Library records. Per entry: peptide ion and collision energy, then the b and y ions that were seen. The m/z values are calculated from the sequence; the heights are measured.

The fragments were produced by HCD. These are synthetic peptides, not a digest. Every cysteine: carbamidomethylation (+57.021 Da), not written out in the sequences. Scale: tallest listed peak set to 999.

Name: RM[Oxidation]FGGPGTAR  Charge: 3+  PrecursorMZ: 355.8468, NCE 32
152.576	20	b2++
175.119	460	y1
246.156	100	y2
251.143	240	y5++
254.620	20	b4++
304.144	360	b2
347.204	160	y3
404.225	999	y4
451.212	160	b3
508.234	120	b4
558.299	120	y6
565.255	370	b5
615.321	20	y7

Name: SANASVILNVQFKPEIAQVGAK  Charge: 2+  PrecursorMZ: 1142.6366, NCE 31
147.113	80	y1
159.076	40	b2
218.150	50	y2
273.119	180	b3
275.171	240	y3
344.156	270	b4
374.240	200	y4
431.188	180	b5
502.298	70	y5
530.257	260	b6
573.336	200	y6
643.341	230	b7
686.420	90	y7
756.425	120	b8
764.928	70	y14++
815.462	40	y8
821.470	90	y15++
870.468	60	b9
878.012	120	y16++
912.515	999	y9
927.546	50	y17++
969.536	160	b10
971.062	60	y18++
1040.610	310	y10
1063.602	40	y20++
1097.595	40	b11
1187.678	280	y11
1315.737	270	y12
1414.805	200	y13
1528.848	390	y14
1641.932	270	y15
1755.016	190	y16

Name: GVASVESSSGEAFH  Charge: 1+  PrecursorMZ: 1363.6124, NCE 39
156.077	999	y1
157.097	200	b2
228.134	120	b3
303.145	280	y2
315.166	110	b4
374.182	120	y3
414.235	10	b5
503.225	30	y4
560.246	50	y5
647.278	40	y6
734.310	20	y7
821.342	20	y8

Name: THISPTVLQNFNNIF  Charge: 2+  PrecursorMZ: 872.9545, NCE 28
166.086	50	y1
239.114	699	b2
279.170	210	y2
352.198	500	b3
425.245	40	b8++
439.230	589	b4
507.256	40	y4
546.296	140	b10++
619.830	190	b11++
637.330	150	b6
676.852	210	b12++
733.873	999	b13++
736.399	689	b7
790.415	879	b14++
849.483	589	b8
896.426	90	y7
977.541	450	b9
1009.510	80	y8
1091.584	300	b10
1238.653	250	b11
1306.679	40	y11
1352.696	180	b12
1466.739	200	b13

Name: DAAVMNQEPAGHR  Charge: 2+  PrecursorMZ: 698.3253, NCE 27
175.119	100	y1
187.071	220	b2
258.108	999	b3
312.178	40	y2
357.177	509	b4
369.199	70	y3
440.236	30	y4
454.720	70	y8++
488.217	100	b5
520.241	280	y9++
537.289	729	y5
569.775	290	y10++
602.260	60	b6
605.293	210	y11++
640.812	90	y12++
666.332	330	y6
730.319	60	b7
794.390	260	y7
859.361	90	b8
908.433	629	y8
1039.474	919	y9
1138.542	140	y10
1209.579	30	y11
1221.532	40	b12

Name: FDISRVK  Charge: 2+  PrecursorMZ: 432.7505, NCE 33
147.113	90	y1
246.181	40	y2
263.103	260	b2
301.703	120	y5++
359.216	60	y6++
402.282	60	y3
489.314	649	y4
602.398	919	y5
619.320	70	b5
717.425	999	y6

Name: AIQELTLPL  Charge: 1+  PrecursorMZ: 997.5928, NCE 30
185.128	193	b2
229.155	306	y2
313.187	628	b3
342.239	81	y3
442.230	999	b4
555.314	338	b5
656.361	548	b6
769.445	97	b7

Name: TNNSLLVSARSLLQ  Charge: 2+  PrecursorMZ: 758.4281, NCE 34
147.076	340	y1
216.098	509	b2
260.160	190	y2
330.141	150	b3
417.173	220	b4
530.257	90	b5
616.378	120	y5
643.341	30	b6
687.415	200	y6
774.447	969	y7
873.515	969	y8
986.599	999	y9
1056.580	30	b10
1099.683	320	y10
1143.612	40	b11
1186.715	220	y11
1256.696	80	b12
1300.758	150	y12
1369.780	80	b13

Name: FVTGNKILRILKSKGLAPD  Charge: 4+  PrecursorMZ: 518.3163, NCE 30
134.045	20	y1
231.098	789	y2
247.144	220	b2
302.135	50	y3
348.192	20	b3
556.017	30	y15+++
575.024	60	y16+++
590.377	30	b16+++
608.707	999	y17+++
614.056	629	b17+++
641.730	190	y18+++
655.911	40	y12++
687.367	20	y7
712.453	60	y13++
776.501	20	y14++
862.033	10	y16++

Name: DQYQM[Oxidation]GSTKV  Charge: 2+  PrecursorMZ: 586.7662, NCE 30
118.086	40	y1
244.093	999	b2
246.181	130	y2
347.229	100	y3
407.156	150	b3
434.261	50	y4
465.223	130	y8++
491.282	200	y5
535.215	50	b4
638.318	240	y6
682.250	50	b5
766.376	260	y7
929.440	739	y8

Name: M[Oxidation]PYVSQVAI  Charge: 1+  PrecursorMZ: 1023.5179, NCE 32
132.102	20	y1
203.139	20	y2
245.095	729	b2
302.207	40	y3
408.159	999	b3
507.227	599	b4
594.259	140	b5
722.318	180	b6
821.386	110	b7
892.423	40	b8

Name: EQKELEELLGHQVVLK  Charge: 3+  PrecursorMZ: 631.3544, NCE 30
147.113	340	y1
258.108	85	b2
260.197	213	y2
359.265	106	y3
362.229	106	y6++
379.190	234	b6++
390.740	149	y7++
447.282	149	y8++
458.334	298	y4
500.253	85	b8++
503.824	64	y9++
515.246	553	b4
568.345	276	y10++
586.392	404	y5
628.330	404	b5
632.867	64	y11++
689.409	128	y12++
717.865	42	b12++
723.451	383	y6
753.930	234	y13++
757.373	999	b6
767.399	64	b13++
780.473	425	y7
816.933	64	b14++
817.977	361	y14++
873.475	85	b15++
882.007	914	y15++
886.415	64	b7
893.557	319	y8
999.499	128	b8
1006.641	850	y9

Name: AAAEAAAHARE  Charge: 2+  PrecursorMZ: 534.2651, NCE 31
143.081	350	b2
214.119	420	b3
343.161	430	b4
363.188	140	y7++
375.199	170	y3
414.198	300	b5
427.709	270	y8++
460.738	300	b10++
463.228	879	y9++
485.235	230	b6
498.746	320	y10++
512.258	500	y4
583.295	629	y5
654.332	899	y6
725.369	999	y7
854.411	410	y8
925.449	390	y9